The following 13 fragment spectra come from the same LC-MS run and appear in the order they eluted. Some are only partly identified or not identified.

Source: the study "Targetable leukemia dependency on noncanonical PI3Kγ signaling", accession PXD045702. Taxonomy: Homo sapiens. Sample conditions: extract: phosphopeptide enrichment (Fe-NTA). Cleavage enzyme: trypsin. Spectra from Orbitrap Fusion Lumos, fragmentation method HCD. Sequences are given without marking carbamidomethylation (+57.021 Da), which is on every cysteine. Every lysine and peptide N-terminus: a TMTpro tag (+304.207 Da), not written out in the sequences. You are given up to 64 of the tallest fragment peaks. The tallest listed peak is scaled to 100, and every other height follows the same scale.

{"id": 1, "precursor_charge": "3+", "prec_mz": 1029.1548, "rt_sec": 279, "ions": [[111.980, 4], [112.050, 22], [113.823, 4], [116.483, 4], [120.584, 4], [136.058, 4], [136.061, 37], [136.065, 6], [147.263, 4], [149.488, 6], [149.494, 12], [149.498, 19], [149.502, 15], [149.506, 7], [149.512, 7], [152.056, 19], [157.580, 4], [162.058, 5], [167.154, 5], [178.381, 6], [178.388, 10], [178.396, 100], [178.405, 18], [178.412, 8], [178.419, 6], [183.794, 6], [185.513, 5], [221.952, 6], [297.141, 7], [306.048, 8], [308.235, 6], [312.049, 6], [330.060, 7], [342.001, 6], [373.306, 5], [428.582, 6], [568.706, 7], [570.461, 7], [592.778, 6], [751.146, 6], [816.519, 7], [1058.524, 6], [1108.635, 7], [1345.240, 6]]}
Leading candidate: not identified

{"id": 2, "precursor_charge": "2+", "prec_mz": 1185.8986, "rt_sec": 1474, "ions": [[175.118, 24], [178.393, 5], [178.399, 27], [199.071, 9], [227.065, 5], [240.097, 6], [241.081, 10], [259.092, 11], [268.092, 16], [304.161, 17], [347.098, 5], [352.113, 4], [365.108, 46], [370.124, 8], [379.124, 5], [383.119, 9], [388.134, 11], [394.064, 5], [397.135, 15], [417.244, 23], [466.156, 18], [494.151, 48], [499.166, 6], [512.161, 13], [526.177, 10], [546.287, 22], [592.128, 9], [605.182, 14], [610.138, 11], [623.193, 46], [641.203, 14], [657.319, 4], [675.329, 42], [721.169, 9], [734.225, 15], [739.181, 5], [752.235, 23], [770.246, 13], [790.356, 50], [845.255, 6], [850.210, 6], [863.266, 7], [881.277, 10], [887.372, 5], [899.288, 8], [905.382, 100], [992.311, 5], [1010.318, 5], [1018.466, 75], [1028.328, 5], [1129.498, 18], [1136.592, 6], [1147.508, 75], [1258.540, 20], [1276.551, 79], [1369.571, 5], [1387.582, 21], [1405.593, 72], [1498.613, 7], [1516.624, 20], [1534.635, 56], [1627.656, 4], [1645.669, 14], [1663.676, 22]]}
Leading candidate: no confident match

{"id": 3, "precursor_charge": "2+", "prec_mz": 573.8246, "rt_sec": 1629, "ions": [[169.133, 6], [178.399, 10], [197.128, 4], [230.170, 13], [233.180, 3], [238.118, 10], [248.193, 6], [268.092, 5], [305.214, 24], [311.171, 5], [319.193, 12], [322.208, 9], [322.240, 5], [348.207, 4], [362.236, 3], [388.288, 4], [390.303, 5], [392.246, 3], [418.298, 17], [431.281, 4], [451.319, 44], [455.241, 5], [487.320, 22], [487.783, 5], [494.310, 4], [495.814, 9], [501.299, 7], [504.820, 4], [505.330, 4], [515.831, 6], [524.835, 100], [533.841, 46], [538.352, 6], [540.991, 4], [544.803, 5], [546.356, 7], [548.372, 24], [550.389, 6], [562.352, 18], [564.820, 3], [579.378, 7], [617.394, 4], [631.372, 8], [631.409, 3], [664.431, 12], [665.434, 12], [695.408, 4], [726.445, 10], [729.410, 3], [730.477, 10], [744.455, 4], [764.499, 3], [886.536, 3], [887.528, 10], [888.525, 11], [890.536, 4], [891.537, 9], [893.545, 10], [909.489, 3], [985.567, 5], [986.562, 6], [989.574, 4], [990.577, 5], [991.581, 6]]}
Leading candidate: no peptide assigned

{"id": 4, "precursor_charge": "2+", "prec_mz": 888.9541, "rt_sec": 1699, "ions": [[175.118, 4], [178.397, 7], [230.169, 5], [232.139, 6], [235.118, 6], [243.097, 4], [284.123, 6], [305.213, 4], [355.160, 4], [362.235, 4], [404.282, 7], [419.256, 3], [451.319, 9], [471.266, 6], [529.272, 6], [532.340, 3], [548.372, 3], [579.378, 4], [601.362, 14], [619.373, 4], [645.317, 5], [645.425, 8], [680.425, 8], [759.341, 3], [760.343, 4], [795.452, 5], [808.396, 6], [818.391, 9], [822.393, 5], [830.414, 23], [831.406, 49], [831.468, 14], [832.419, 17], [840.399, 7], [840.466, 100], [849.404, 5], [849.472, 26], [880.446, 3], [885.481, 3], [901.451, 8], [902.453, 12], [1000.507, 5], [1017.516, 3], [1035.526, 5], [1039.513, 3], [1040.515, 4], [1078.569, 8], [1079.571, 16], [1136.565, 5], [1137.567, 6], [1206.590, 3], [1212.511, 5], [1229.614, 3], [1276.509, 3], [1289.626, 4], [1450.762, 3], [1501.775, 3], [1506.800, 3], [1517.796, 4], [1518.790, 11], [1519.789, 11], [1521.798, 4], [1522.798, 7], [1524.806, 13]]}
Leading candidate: none found

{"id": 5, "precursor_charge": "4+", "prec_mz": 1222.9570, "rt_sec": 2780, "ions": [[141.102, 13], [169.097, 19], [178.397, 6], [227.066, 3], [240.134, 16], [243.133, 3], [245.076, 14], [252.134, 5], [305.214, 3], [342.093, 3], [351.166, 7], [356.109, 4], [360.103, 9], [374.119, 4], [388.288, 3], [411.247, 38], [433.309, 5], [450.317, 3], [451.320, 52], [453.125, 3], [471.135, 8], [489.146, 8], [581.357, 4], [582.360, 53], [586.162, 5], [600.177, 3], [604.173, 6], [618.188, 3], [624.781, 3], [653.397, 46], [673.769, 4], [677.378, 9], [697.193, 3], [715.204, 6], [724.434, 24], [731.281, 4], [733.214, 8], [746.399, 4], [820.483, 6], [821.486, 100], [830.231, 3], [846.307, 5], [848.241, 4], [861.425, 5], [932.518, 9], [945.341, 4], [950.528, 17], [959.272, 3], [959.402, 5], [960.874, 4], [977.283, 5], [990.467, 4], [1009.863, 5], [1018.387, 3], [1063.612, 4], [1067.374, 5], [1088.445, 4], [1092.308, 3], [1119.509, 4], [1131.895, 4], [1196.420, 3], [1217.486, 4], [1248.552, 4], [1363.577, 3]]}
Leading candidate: none found

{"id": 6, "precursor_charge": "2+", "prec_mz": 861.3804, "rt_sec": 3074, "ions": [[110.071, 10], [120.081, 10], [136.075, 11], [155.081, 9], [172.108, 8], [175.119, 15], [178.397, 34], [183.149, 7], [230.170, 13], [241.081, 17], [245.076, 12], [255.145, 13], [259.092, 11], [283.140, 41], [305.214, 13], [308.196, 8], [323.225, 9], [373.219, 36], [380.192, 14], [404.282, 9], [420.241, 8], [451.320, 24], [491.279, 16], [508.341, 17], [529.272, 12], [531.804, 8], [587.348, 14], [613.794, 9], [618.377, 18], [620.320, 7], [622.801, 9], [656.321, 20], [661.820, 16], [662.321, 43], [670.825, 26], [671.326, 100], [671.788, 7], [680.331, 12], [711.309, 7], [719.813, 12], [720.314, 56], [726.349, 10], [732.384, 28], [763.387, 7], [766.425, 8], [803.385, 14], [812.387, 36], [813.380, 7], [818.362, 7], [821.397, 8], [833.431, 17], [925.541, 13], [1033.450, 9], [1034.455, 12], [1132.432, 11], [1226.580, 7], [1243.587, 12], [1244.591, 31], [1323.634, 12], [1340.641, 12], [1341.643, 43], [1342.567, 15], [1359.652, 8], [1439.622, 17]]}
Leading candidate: no confident match

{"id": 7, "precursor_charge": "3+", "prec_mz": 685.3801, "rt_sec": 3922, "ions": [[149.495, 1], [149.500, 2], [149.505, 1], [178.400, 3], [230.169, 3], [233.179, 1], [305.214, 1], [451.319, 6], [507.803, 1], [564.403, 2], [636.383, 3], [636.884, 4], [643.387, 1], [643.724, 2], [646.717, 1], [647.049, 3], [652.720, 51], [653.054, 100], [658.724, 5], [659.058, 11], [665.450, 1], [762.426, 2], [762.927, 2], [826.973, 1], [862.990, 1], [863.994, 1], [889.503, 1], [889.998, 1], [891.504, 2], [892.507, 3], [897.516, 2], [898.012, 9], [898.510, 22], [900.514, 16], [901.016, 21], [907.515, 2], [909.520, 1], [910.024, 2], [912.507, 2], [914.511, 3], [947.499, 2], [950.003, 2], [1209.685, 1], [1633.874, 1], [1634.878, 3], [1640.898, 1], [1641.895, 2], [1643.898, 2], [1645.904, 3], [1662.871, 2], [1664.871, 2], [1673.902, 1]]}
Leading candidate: SASALTYTASSTSAK 45%
Assignments: 451.319 y1 | 1662.871 y14 | 305.214 whole tag

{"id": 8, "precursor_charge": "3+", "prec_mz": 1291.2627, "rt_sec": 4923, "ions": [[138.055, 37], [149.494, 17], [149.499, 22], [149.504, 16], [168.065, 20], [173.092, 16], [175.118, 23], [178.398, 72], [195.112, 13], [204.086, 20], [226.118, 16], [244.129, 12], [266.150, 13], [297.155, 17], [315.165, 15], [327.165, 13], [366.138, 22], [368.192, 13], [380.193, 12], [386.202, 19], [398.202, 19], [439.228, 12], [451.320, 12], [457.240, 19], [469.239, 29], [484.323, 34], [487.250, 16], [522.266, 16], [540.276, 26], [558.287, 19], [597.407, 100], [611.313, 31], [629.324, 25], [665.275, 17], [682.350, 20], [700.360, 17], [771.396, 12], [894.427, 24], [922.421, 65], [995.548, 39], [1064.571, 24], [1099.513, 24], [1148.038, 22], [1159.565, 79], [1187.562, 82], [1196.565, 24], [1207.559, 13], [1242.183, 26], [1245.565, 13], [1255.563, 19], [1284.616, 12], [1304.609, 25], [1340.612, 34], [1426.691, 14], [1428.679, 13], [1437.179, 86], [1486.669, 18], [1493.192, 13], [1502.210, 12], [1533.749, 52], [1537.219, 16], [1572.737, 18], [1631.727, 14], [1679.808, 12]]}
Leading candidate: no reliable match

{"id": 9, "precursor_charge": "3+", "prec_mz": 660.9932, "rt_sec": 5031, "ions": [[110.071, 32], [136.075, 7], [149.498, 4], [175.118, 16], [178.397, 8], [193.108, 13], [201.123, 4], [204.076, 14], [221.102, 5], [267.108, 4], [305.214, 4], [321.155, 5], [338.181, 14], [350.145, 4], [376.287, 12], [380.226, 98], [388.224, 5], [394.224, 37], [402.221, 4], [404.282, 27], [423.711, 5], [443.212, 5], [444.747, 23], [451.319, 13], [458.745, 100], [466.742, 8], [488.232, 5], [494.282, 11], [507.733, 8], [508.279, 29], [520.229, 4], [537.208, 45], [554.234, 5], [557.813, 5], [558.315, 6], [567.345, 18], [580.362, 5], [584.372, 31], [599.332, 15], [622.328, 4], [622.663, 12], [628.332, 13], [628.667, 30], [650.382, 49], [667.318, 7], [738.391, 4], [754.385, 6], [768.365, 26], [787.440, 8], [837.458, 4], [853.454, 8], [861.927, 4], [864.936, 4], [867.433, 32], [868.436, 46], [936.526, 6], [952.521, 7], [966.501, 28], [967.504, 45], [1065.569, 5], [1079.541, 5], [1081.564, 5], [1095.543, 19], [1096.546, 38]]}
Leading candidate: no peptide assigned

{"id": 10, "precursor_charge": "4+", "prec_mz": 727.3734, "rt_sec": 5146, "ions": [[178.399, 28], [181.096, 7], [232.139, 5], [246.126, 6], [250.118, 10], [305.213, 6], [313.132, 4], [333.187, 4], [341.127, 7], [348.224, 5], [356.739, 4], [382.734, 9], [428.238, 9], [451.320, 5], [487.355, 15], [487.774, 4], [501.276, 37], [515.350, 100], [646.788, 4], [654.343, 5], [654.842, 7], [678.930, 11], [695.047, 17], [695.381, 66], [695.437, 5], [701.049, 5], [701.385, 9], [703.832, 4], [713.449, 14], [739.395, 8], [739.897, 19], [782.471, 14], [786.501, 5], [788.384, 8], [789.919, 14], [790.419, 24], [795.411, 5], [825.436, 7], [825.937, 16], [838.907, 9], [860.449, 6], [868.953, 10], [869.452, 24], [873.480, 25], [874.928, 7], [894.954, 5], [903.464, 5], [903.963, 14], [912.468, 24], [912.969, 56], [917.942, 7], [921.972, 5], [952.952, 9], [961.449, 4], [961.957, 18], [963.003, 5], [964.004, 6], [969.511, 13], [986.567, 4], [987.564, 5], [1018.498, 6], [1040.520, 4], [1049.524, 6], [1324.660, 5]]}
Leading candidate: no confident match

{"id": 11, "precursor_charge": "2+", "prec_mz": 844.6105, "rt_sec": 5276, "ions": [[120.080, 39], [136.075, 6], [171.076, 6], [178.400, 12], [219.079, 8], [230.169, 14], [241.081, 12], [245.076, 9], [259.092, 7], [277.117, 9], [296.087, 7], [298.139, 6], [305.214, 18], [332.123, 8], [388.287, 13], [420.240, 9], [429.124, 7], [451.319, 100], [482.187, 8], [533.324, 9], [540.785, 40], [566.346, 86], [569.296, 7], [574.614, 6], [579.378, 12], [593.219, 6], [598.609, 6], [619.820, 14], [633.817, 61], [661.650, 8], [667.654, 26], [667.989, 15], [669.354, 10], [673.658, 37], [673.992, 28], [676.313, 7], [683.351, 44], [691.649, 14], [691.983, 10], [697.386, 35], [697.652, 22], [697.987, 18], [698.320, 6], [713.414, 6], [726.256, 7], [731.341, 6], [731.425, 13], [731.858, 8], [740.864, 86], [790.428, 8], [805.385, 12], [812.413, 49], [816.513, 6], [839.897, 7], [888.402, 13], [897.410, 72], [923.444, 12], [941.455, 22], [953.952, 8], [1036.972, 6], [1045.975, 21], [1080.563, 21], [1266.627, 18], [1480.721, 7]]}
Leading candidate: no peptide assigned

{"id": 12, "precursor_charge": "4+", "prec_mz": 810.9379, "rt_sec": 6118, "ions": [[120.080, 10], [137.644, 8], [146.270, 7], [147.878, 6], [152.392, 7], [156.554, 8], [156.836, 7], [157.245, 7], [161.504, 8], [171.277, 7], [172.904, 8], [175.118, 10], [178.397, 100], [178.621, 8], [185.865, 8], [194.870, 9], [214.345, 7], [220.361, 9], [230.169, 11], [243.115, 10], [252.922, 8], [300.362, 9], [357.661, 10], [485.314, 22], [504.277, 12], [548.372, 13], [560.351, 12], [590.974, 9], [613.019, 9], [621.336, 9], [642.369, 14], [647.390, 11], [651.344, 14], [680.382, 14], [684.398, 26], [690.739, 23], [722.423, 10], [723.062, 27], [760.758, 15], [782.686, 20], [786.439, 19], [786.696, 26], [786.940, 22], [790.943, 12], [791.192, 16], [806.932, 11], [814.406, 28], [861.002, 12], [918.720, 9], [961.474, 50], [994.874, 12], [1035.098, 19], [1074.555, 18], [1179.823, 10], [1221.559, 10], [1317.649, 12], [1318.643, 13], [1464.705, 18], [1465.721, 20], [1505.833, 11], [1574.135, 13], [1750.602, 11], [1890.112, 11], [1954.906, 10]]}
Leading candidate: KKTS(ph)NPQFNEIFYFEVTR 65% / KKT(ph)SNPQFNEIFYFEVTR 20%
The fragments leave the site open.
Assignments, assuming the first: 175.118 y1 | 504.277 y4 | 651.344 y5 | 814.406 y6 | 961.474 y7 | 1074.555 y8 | 1317.649 y10 | 1464.705 y11 | 723.062 b10^3 | 760.758 b11^3 | 1035.098 b10-H3PO4^2 | 786.439 prec-H3PO4^4 | 120.080 imm(F) | 786.696 prec-H3PO4^4+i | 786.940 prec-H3PO4^4+2i | 1318.643 y10+i

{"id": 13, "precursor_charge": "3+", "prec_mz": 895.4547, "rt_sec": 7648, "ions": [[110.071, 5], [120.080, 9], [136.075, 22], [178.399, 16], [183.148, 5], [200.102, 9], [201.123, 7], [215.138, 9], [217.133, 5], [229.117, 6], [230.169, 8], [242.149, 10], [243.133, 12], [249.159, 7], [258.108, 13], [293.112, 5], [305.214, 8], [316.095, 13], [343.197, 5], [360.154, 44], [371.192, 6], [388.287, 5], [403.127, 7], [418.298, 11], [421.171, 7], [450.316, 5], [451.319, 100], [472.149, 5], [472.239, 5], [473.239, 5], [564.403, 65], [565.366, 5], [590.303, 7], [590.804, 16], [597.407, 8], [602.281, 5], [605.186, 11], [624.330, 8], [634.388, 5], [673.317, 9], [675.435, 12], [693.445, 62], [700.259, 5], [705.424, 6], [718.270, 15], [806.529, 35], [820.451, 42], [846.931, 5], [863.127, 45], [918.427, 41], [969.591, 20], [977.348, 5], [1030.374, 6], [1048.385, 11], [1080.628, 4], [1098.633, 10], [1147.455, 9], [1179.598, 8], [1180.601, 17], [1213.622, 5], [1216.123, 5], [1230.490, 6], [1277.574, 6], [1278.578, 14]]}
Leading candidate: unknown